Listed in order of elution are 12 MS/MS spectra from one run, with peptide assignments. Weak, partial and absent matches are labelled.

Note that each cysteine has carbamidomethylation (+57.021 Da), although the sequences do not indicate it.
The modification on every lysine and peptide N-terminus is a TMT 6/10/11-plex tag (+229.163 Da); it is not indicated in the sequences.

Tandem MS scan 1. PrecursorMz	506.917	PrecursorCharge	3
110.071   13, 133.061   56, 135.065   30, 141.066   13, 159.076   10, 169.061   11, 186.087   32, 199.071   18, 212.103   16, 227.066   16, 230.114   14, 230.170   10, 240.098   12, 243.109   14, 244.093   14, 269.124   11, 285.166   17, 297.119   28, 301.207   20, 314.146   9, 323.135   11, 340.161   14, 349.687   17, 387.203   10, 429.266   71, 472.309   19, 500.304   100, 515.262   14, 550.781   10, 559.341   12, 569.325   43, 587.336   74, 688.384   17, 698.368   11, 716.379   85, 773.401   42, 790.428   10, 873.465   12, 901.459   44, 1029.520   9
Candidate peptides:
* AQASEGQQAGTQN (very strong, 99%)
Modifications: only the fixed ones; Theoretical neutral mass: 1517.7273 Da; Explained intensity: 75%; Protein's organism: Chaetomium thermophilum
Fragment annotation: y1 = 133.061; b1 = 301.207; b2 = 429.266; b3 = 500.304; b4 = 587.336; b5 = 716.379; b6 = 773.401; b7 = 901.459; b8 = 1029.520; y2-H2O = 243.109; y2-NH3 = 244.093; b4-H2O = 569.325; b5-H2O = 698.368; a3 = 472.309; a4 = 559.341; a5 = 688.384; a7 = 873.465; int. AS-H2O = 141.066; int. AS = 159.076; int. GQ = 186.087; int. TQ-H2O = 212.103; int. TQ = 230.114; int. GQQ = 314.146; tag ion = 230.170

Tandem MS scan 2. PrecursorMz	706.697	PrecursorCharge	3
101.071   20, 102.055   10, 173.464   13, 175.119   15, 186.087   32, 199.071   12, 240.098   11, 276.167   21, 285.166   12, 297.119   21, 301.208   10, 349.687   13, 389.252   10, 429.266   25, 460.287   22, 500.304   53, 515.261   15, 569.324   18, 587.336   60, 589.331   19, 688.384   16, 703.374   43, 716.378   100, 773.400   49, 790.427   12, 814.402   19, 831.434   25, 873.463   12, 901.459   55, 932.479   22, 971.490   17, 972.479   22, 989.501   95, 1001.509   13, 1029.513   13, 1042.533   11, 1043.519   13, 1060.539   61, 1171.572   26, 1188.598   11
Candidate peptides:
* PAATESSSSVAGQENRAAR (strong, 90%)
Modifications: only the fixed ones; Theoretical neutral mass: 2117.0664 Da; Explained intensity: 27%; Protein's organism: Chaetomium thermophilum
Fragment annotation: y1 = 175.119; y5 = 587.336; y6 = 716.378; y8 = 901.459; y6-H2O++ = 349.687; b9-H2O = 1029.513; imm. Q = 101.071; imm. E = 102.055

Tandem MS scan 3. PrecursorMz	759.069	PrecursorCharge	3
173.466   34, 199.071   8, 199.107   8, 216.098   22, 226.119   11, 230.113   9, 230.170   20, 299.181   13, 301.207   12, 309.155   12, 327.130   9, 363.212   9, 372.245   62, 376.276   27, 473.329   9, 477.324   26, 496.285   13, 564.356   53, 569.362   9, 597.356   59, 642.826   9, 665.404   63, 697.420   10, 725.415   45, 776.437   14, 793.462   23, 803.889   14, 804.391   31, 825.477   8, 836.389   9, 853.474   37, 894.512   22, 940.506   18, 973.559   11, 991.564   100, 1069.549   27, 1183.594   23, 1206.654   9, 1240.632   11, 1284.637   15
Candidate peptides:
* AAPQQQSENTPTQTSTK (very strong, 99%)
Modifications: only the fixed ones; Theoretical neutral mass: 2274.1857 Da; Explained intensity: 82%; Protein's organism: Chaetomium thermophilum
Fragment annotation: y1 = 376.276; y2 = 477.324; y3 = 564.356; y4 = 665.404; y5 = 793.462; y6 = 894.512; y7 = 991.564; y7++ = 496.285; y9 = 1206.654; b1 = 301.207; b2 = 372.245; b4 = 597.356; b5 = 725.415; b6 = 853.474; b7 = 940.506; b8 = 1069.549; b9 = 1183.594; b10 = 1284.637; y5-NH3 = 776.437; y7-H2O = 973.559; a4 = 569.362; a5 = 697.420; a6 = 825.477; int. TP = 199.107; int. QS = 216.098; int. PQ = 226.119; int. TQ = 230.113; tag ion = 230.170

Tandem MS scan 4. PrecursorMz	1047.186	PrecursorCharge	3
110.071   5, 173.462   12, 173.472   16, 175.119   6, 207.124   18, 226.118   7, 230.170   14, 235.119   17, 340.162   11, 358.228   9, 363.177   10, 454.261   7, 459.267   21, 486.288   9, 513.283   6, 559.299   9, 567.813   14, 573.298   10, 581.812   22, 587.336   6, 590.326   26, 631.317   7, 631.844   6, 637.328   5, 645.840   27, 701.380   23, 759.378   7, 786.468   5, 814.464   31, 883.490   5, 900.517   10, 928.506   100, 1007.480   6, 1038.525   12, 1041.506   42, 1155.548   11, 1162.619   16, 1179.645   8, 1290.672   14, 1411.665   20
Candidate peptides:
* QQTNLNPHQPQNVGAQNPGQQGDVQGR (very strong, 99%)
Modifications: only the fixed ones; Theoretical neutral mass: 3138.5506 Da; Explained intensity: 78%; Protein's organism: Chaetomium thermophilum
Fragment annotation: y1 = 175.119; y4 = 459.267; y6 = 631.317; y7 = 759.378; y10 = 1041.506; y11 = 1155.548; y14 = 1411.665; b1 = 358.228; b2 = 486.288; b3 = 587.336; b4 = 701.380; b5 = 814.464; b6 = 928.506; b8 = 1162.619; b8++ = 581.812; b9 = 1290.672; b9++ = 645.840; b8-NH3++ = 573.298; b9-NH3++ = 637.328; a5 = 786.468; int. PH-CO = 207.124; int. QP = 226.118; int. PH = 235.119; int. PQN = 340.162; int. PHQ = 363.177; imm. H = 110.071; tag ion = 230.170

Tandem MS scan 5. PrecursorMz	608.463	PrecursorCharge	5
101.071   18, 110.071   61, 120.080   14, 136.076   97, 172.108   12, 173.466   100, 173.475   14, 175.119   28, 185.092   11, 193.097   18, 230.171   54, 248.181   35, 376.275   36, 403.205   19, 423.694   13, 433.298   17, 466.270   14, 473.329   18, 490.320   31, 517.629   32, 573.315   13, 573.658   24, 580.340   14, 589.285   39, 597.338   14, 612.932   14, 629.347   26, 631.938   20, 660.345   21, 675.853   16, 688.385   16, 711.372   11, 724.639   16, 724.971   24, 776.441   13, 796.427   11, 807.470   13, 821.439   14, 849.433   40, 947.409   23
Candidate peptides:
* RDDDDDEERPSYGGGYDGGYGGYHR as its M+1 isotope (weak, 55%)
Fragment annotation: y1 = 175.119; y5 = 589.285; b5++ = 423.694; b14+++ = 612.932; b15++ = 947.409; b15+++ = 631.938; b17+++ = 724.639; imm. H = 110.071; imm. Y = 136.076; tag ion = 230.171; b17+++ M+1 = 724.971

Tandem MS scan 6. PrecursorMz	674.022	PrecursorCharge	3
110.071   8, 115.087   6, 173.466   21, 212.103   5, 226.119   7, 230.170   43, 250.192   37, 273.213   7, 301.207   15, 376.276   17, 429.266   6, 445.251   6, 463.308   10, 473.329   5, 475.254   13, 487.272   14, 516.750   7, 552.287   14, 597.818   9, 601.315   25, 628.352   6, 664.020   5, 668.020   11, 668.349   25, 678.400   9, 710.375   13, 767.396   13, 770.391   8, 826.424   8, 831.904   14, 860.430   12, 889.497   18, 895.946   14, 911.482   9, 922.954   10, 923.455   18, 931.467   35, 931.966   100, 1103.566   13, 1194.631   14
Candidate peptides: no reliable match

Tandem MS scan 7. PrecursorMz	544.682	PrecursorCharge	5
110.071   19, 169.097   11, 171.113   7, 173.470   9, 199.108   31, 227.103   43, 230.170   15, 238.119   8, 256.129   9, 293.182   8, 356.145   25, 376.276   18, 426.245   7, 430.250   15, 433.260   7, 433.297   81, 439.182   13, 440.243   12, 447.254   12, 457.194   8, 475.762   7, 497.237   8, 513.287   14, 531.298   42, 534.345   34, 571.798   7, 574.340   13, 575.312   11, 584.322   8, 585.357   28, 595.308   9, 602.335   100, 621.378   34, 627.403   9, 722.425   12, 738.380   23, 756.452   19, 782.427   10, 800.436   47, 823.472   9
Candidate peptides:
* AETAPTPASTSAPEPEETTSTGK as its M+1 isotope (very strong, 99%)
Modifications: only the fixed ones; Theoretical neutral mass: 2717.3649 Da; Explained intensity: 77%; Protein's organism: Chaetomium thermophilum
Fragment annotation: y1 = 376.276; y2 = 433.297; y3 = 534.345; y4 = 621.378; y5 = 722.425; y6 = 823.472; y12++ = 738.380; b2 = 430.250; b3 = 531.298; b4 = 602.335; b6 = 800.436; b3-H2O = 513.287; b4-H2O = 584.322; b6-H2O = 782.427; a4 = 574.340; int. AP = 169.097; int. PT-CO = 171.113; int. PT = 199.108; int. PE = 227.103; int. PAS-H2O = 238.119; int. PAS = 256.129; int. EPE = 356.145; int. PEET = 457.194; tag ion = 230.170

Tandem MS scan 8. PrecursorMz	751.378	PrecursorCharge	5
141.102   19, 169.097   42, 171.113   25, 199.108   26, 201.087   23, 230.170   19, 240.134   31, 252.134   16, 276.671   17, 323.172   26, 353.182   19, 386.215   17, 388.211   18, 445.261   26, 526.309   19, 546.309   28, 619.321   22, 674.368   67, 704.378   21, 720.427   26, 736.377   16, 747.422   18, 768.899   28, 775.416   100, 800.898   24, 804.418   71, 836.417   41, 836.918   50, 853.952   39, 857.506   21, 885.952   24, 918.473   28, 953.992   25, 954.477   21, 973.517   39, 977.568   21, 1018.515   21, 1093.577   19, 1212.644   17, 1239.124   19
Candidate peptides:
* SQTQTPTPAAPTATAEAEVAETGRPASAVM(+15.99)QAPNR (strong, 90%)
Modifications: oxidation on M30; Theoretical neutral mass: 3751.8638 Da; Explained intensity: 61%; Protein's organism: Chaetomium thermophilum
Fragment annotation: y3 = 386.215; y14++ = 736.377; y15++ = 800.898; y16++ = 836.417; y17++ = 885.952; b2 = 445.261; b3 = 546.309; b4 = 674.368; b5 = 775.416; b7 = 973.517; b10 = 1212.644; y11-CH4SO = 1093.577; y14-CH4SO++ = 704.378; y15-CH4SO++ = 768.899; y16-CH4SO++ = 804.418; y17-CH4SO++ = 853.952; a5 = 747.422; int. PAA = 240.134; tag ion = 230.170; y16++ M+1 = 836.918

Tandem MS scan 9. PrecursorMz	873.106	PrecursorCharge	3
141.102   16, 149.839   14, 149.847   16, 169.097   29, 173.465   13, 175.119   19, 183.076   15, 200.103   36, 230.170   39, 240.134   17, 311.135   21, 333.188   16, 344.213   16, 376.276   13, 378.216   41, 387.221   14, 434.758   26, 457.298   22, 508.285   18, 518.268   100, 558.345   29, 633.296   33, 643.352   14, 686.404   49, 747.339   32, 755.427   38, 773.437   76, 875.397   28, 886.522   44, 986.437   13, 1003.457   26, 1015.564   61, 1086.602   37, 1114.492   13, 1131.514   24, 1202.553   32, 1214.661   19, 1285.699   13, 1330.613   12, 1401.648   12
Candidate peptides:
* NITQSLEAQAQAQQQNN(+0.98)GQGTR as its M+2 isotope (strong, 90%)
Modifications: deamidation on N17; Theoretical neutral mass: 2614.2898 Da; Explained intensity: 76%; Protein's organism: Chaetomium thermophilum
Fragment annotation: y1 = 175.119; y3 = 333.188; y5 = 518.268; y6 = 633.296; y7 = 747.339; y8 = 875.397; y9 = 1003.457; y10 = 1131.514; y11 = 1202.553; y12 = 1330.613; y13 = 1401.648; b1 = 344.213; b2 = 457.298; b3 = 558.345; b4 = 686.404; b5 = 773.437; b6 = 886.522; b7 = 1015.564; b8 = 1086.602; b9 = 1214.661; b10 = 1285.699; y9-NH3 = 986.437; y10-NH3 = 1114.492; b5-H2O = 755.427; int. AQ = 200.103; tag ion = 230.170

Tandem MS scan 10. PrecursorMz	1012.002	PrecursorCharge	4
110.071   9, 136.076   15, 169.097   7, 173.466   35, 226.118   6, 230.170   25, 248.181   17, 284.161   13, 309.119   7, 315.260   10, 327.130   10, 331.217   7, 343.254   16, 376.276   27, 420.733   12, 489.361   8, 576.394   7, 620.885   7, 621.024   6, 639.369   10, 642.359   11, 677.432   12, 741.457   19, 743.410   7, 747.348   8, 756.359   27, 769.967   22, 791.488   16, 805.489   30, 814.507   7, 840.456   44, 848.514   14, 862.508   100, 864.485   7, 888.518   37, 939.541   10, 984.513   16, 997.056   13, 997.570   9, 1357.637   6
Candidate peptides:
* TPPNPQPANN(+0.98)N(+0.98)DHLVQSDDPEHPANLIPALCAK (very weak, 5%)
* TPPNPQPAN(+0.98)N(+0.98)NDHLVQSDDPEHPANLIPALCAK (very weak, 5%)
* TPPNPQPANNN(+0.98)DHLVQSDDPEHPAN(+0.98)LIPALCAK (very weak, 5%)
* TPPNPQPAN(+0.98)NN(+0.98)DHLVQSDDPEHPANLIPALCAK (very weak, 5%)
Fragment annotation (best match): y1 = 376.276; y6 = 888.518; b1 = 331.217; b4 = 639.369; b6 = 864.485; imm. H = 110.071; tag ion = 230.170

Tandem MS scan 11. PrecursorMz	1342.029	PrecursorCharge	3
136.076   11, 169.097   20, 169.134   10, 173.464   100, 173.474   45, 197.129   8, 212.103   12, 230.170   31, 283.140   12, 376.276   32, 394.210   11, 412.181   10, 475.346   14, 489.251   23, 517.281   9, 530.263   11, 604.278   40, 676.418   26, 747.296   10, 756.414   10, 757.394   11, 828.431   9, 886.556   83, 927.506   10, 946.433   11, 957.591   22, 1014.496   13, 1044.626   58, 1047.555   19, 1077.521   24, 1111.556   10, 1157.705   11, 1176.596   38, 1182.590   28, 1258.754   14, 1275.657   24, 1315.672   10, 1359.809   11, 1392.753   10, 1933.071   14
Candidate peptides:
* SGDN(+0.98)GTTTLVVQSAENPNAEGYDITTISAPISNVK as its M+1 isotope (strong, 90%)
Modifications: deamidation on N4; Theoretical neutral mass: 4022.0374 Da; Explained intensity: 60%; Protein's organism: Chaetomium thermophilum
Fragment annotation: y1 = 376.276; y2 = 475.346; y4 = 676.418; y6 = 886.556; y7 = 957.591; y8 = 1044.626; y9 = 1157.705; y10 = 1258.754; y11 = 1359.809; b3 = 489.251; b4 = 604.278; b9 = 1077.521; b10 = 1176.596; b11 = 1275.657; b8-H2O = 946.433; int. AP = 169.097; int. NP = 212.103; int. PNA = 283.140; int. AENP = 412.181; imm. Y = 136.076; tag ion = 230.170

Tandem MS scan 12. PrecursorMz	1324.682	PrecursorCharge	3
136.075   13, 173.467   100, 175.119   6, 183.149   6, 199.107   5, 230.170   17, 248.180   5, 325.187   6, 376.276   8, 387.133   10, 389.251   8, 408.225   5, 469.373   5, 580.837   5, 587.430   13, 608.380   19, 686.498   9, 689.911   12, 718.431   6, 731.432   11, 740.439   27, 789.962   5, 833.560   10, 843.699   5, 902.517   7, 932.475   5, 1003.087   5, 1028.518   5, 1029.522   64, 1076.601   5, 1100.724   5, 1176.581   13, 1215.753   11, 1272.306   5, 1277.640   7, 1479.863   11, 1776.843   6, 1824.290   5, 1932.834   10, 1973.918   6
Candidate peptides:
* KVFPGIDYTPLNTQYPECLTFPPSQNN(+0.98)ITR as its M+2 isotope (weak, 40%)
* KVFPGIDYTPLNTQYPECLTFPPSQNNITR as its M+3 isotope (very weak, 15%)
* KVFPGIDYTPLNTQYPECLTFPPSQN(+0.98)NITR as its M+2 isotope (very weak, 10%)
* KVFPGIDYTPLNTQ(+0.98)YPECLTFPPSQNNITR as its M+2 isotope (very weak, 10%)
Fragment annotation (best match): y1 = 175.119; y3 = 389.251; b1 = 587.430; b2 = 686.498; b3 = 833.560; b6 = 1100.724; b7 = 1215.753; b7++ = 608.380; b8++ = 689.911; b9 = 1479.863; b9++ = 740.439; b12++ = 902.517; b9-H2O++ = 731.432; int. PLN = 325.187; int. PEC = 387.133; imm. Y = 136.075; tag ion = 230.170

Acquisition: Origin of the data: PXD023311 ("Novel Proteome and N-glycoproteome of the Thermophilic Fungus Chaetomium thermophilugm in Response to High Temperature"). The sample under study is from Thermochaetoides thermophila. The sample: strain: CGMCC 3.17990; material: mycelium; medium: CCM medium; time: 3 days growth; temperature: 30, 50 and 55 °C mixed in one TMT set; fraction: 1. Digestion was done with trypsin. Measured on Q Exactive Plus (HCD).